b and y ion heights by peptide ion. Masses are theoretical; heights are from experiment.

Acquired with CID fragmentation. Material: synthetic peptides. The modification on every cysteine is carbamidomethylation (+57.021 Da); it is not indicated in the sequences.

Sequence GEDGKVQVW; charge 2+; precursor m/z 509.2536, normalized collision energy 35
187.07 8 b2
205.10 43 y1
244.11 1 b5++
302.10 5 b3
304.17 20 y2
330.20 1 y5++
357.67 1 b7++
359.12 1 b4
407.21 4 b8++
416.22 3 y7++
432.22 3 y3
480.74 1 y8++
487.21 9 b5
531.29 5 y4
586.28 5 b6
659.39 2 y5
714.34 25 b7
716.41 10 y6
813.41 100 b8
831.44 35 y7
960.48 1 y8

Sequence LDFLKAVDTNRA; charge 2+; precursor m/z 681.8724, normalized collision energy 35
229.12 6 b2
360.20 3 y3
373.69 2 y7++
376.19 39 b3
437.74 13 y8++
461.25 91 y4
489.27 12 b4
494.28 12 y9++
559.30 6 b10++
567.82 55 y10++
576.27 32 y5
617.37 1 b5
625.33 10 y11++
637.35 23 b11++
675.34 31 y6
688.40 6 b6
746.38 100 y7
787.47 9 b7
874.47 42 y8
902.50 25 b8
987.56 7 y9
1003.55 1 b9
1117.59 1 b10
1134.63 2 y10

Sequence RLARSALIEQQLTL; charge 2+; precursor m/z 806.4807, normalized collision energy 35
233.15 2 y2
270.19 2 b2
341.23 4 b3
346.23 1 y3
384.75 4 b7++
441.29 7 b8++
474.29 2 y4
497.33 25 b4
505.81 81 b9++
569.84 44 b10++
584.36 15 b5
602.35 12 y5
633.87 100 b11++
636.37 1 y11++
655.40 5 b6
690.41 41 b12++
728.43 4 y13++
731.39 4 y6
740.93 98 b13++
768.48 11 b7
844.48 1 y7
881.57 12 b8
957.56 1 y8
1010.61 48 b9
1028.60 2 y9
1115.63 1 y10
1138.67 4 b10
1266.73 2 b11
1271.73 2 y11
1342.77 7 y12
1379.81 1 b12
1455.85 11 y13
1480.86 1 b13

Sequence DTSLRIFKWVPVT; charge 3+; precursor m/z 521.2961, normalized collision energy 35
217.08 2 b2
219.13 1 y2
287.15 1 b5++
304.11 1 b3
316.19 3 y3
343.70 1 b6++
365.22 1 y6++
415.26 1 y4
417.20 1 b4
417.23 1 b7++
438.75 1 y7++
481.28 4 b8++
495.29 2 y8++
573.30 1 b5
573.35 1 y9++
574.32 1 b9++
601.33 1 y5
623.85 14 b10++
629.89 1 y10++
672.38 2 b11++
673.40 11 y11++
686.38 1 b6
721.91 100 b12++
729.43 1 y6
833.45 4 b7
876.50 1 y7
961.55 1 b8
989.58 1 y8
1147.63 1 b9
1246.69 1 b10

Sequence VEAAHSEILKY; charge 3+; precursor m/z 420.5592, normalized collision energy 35
182.08 2 y1
212.13 1 y3++
229.12 14 b2
254.63 1 b5++
268.68 1 y4++
298.15 1 b6++
300.16 1 b3
310.18 1 y2
333.20 1 y5++
362.67 1 b7++
371.19 1 b4
376.71 1 y6++
423.26 1 y3
445.24 4 y7++
475.75 1 b9++
480.76 5 y8++
508.25 6 b5
516.28 100 y9++
536.34 2 y4
539.80 1 b10++
580.80 38 y10++
595.28 1 b6
665.39 1 y5
724.33 1 b7
752.42 1 y6
837.41 1 b8
889.48 1 y7
950.49 1 b9
960.51 1 y8
1031.55 1 y9